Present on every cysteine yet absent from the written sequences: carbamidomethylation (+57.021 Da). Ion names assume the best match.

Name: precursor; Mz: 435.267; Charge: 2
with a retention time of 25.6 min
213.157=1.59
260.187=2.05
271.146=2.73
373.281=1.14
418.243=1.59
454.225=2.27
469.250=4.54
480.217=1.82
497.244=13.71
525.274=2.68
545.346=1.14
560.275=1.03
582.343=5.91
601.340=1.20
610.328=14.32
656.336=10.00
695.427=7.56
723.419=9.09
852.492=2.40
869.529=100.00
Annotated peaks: 373.28: y3 +LLK, 271.15: b2 +RN, 497.24: b4 +PE, 610.33: b5 +L, 723.42: b6 +L, 582.34: y5-NH3, 480.22: b4-NH3, 469.25: a4, 454.23: NPEL internal
Top candidate: RNPELLK (confidence 0.95)
PTMs: none
Formula: C38H68N12O11
Theoretical neutral mass: 868.5131 Da
Matched intensity: 30%
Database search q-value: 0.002
Precursor neutral mass: 868.519 Da

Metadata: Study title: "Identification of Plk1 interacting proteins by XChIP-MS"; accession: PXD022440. The origin of the sample is Xenopus laevis. Sample details: material: chromatin immunoprecipitate from sperm nuclei replicated in egg extract; extract: formaldehyde cross-linked chromatin immunoprecipitation, in-gel tryptic digest. Protein cleavage by trypsin. Instrument = TripleTOF 4600.